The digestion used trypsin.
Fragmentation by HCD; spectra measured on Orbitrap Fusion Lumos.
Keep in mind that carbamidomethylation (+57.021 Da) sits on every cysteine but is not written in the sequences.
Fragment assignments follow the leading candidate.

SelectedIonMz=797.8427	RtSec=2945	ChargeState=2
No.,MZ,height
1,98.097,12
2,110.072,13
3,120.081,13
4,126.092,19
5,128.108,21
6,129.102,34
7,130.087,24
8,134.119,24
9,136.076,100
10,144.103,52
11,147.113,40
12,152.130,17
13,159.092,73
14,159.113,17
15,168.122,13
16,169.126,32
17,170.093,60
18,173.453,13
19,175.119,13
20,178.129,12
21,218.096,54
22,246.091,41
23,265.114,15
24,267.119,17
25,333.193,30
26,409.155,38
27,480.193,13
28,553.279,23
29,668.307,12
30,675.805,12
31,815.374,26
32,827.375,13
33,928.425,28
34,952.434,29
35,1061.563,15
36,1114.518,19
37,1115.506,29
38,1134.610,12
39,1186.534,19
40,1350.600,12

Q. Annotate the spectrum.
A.
m/z 110.072: immonium H
m/z 120.081: immonium F
m/z 129.102: y1-H2O
m/z 130.087: y1-NH3
m/z 136.076: immonium Y
m/z 147.113: y1
m/z 159.092: immonium W
m/z 218.096: a2
m/z 246.091: b2
m/z 333.193: y2
m/z 409.155: b3
m/z 480.193: b4
m/z 553.279: y4
m/z 668.307: y5
m/z 815.374: y6
m/z 952.434: y7
m/z 1115.506: y8
m/z 1186.534: y9

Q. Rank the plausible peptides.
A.
1) NMYAYHFDGYWK: very high

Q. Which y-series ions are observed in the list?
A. y1, y2, y4, y5, y6, y7, y8 and y9.

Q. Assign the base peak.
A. The signal at m/z 136.076 corresponds to immonium Y, namely the immonium ion of tyrosine.